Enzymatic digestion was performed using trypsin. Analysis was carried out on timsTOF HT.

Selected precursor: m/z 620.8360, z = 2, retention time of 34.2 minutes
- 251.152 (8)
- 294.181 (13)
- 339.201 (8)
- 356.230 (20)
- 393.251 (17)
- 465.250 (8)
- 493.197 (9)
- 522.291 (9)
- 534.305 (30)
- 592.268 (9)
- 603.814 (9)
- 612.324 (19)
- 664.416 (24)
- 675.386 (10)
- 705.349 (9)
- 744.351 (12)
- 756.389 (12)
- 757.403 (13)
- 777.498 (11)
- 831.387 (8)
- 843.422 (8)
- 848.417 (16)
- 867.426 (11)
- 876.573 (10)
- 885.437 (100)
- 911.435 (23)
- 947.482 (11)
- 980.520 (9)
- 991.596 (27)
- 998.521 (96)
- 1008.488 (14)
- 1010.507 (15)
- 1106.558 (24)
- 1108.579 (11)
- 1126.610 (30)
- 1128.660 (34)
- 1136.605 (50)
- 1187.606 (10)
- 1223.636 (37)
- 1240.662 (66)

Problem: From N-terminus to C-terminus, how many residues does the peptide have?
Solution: A total of 10 residues.

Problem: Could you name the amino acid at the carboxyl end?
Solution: Lysine, K.

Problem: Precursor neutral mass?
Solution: 1239.657 Da, the result of (m/z minus 1.00728) times 2.

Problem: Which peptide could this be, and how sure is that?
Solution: NKIESFEVFK
Match probability: 99%
Other candidates: -

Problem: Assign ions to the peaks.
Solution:
- 294.181: y2+
- 393.251: y3+
- 522.291: y4+
- 756.389: y6+
- 885.437: y7+
- 998.521: y8+
- 1126.610: y9+
- 356.230: b3+
- 848.417: b7+
- 947.482: b8+
- 867.426: y7-H2O+
- 980.520: y8-H2O+
- 339.201: b3-NH3+
- 831.387: b7-NH3+
- 612.324: parent-NH3++
- 1240.662: parent+
- 493.197: internal ESFE

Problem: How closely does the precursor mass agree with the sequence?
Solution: We calculate m/z 620.8322, so the error is +6.0 ppm.

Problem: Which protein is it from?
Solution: Uncharacterized protein (D1632_12930, A0A3M7L6Z3), residues 53 to 62.